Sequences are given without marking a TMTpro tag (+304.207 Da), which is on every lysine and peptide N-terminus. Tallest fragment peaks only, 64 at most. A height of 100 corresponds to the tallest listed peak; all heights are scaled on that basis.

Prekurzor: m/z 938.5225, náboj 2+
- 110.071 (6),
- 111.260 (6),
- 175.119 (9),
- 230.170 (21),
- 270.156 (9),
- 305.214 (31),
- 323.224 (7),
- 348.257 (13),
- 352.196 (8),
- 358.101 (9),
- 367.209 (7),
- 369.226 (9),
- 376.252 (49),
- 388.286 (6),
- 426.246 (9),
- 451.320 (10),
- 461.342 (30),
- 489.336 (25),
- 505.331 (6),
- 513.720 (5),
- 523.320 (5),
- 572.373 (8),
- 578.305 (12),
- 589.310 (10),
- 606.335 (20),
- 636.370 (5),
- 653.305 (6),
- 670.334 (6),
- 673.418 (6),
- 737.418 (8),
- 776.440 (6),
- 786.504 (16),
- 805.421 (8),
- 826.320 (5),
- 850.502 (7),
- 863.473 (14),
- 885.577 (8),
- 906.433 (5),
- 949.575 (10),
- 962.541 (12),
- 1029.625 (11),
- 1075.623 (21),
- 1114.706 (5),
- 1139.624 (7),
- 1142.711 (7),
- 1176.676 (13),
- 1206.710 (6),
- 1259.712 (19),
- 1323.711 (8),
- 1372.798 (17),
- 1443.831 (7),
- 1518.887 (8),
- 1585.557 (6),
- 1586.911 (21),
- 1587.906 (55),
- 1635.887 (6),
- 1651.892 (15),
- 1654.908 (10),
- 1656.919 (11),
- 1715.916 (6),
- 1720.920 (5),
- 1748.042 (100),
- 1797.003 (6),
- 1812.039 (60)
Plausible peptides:
1. AIM(+15.99)TLVSGIPM(+15.99)GPPR - 0.99
Chemical formula: C76[13C]7H143N19[15N]2O23S2; Calculated mass: 1875.0283 Da; Mass error: +1.2 ppm; Explained intensity: 44%; Backbone bonds with an ion: 10 of 14; Protein match: N-acetylneuraminate lyase (Npl, Q9DCJ9); Position in protein: 268-282; Taxon: Mus musculus; Residues the ladder does not order: S7-I9, P10-M11
Peak labels: 175.12 = y(1) | 305.21 = cleaved tag | 348.26 = a(1) | 352.20 = y(3)-NH3 | 369.23 = y(3) | 376.25 = b(1) | 426.25 = y(4) | 461.34 = a(2) | 489.34 = b(2) | 572.37 = b(3)-CH4SO | 606.34 = y(6)-CH4SO | 636.37 = b(3) | 653.31 = y(6)-NH3 | 670.33 = y(6) | 673.42 = b(4)-CH4SO | 737.42 = b(4) | 776.44 = y(8)-CH4SO | 786.50 = b(5)-CH4SO | 850.50 = b(5) | 863.47 = y(9)-CH4SO | 885.58 = b(6)-CH4SO | 949.58 = b(6) | 962.54 = y(10)-CH4SO | 1029.63 = b(8)-CH4SO | 1075.62 = b(8)-H2O | 1139.62 = y(11) | 1142.71 = b(9)-CH4SO | 1176.68 = y(12)-CH4SO | 1206.71 = b(9) | 1323.71 = y(13)-CH4SO

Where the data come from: The specimen is from Mus musculus. The sample: strain: C57BL/6J; genotype: wild type; mixed in run: ages 6, 15, 24 and 30 months. Cleavage enzyme: trypsin. The measurements were made on Orbitrap Fusion Lumos.